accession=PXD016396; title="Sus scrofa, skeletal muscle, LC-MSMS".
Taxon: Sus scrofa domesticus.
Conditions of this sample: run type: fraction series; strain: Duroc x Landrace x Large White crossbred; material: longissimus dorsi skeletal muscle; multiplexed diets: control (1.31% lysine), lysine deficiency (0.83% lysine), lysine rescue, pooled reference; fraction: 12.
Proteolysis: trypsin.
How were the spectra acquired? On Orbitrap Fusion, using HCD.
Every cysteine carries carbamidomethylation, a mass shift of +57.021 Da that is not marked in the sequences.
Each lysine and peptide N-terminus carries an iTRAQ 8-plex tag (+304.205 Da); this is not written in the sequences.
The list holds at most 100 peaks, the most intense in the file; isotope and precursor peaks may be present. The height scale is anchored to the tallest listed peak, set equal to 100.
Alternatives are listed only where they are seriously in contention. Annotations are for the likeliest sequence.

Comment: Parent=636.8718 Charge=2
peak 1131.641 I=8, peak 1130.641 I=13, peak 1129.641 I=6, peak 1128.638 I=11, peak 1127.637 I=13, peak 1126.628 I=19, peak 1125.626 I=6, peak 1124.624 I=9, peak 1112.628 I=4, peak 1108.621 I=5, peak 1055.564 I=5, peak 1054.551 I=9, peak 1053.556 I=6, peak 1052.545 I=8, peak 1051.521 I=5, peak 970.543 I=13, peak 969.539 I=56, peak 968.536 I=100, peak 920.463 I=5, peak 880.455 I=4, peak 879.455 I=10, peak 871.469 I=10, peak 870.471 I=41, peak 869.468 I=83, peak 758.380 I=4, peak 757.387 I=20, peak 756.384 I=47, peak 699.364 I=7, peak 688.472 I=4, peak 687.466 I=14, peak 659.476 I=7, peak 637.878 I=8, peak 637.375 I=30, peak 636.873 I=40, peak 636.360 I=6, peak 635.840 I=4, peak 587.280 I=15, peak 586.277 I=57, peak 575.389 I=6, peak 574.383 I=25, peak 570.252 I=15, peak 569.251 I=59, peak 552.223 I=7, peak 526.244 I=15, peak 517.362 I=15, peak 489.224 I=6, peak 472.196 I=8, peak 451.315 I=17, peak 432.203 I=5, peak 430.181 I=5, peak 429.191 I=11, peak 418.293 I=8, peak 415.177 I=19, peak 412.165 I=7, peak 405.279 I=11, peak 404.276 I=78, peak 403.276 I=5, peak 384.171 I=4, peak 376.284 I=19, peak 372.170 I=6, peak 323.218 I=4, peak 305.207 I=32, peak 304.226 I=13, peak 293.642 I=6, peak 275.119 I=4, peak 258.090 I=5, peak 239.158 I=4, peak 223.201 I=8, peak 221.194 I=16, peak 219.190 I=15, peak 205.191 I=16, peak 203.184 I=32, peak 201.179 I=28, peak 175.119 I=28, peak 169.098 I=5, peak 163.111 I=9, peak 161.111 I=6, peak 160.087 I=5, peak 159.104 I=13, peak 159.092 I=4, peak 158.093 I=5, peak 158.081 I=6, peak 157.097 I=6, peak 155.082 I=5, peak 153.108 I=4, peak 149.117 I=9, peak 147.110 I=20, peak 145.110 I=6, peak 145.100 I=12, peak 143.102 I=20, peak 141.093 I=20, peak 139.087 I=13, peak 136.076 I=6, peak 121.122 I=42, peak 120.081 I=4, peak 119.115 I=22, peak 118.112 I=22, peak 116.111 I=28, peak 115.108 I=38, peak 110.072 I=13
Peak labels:
- y8, 869.468
- y5-NH3, 569.251
- y5, 586.277
- y7, 756.384
- tag reporter, 121.122
- y8 isotope, 870.471
- prec++, 636.873
- tag reporter, 115.108
- prec++ isotope, 637.375
- tag reporter, 116.111
- y1, 175.119
- b3, 574.383
- tag reporter, 119.115
- tag reporter, 118.112
- y7 isotope, 757.387
- a1, 376.284
- y3-NH3, 415.177
- y5 isotope, 587.280
- y5-NH3 isotope, 570.252
- b2, 517.362
- b4, 687.466
- y8 2nd isotope, 871.469
- prec++ 2nd isotope, 637.878
- y4-NH3, 472.196
- a4, 659.476
- y6, 699.364
- PGPC internal, 412.165
- y5++, 293.642
- b3 isotope, 575.389
- y4, 489.224
- PG internal, 155.082
- y3, 432.203
- PC internal, 258.090
- y1-NH3, 158.093
- b4 isotope, 688.472
Interpretation: VIGLPGPCR (prob. 99%)
Formula: C49[13C]7H97N16[15N]O14S
Matched intensity: 48%
Cleavages seen: 7 of 8
Measured neutral mass: 1271.729 Da
Residues the ladder does not order: P7-C8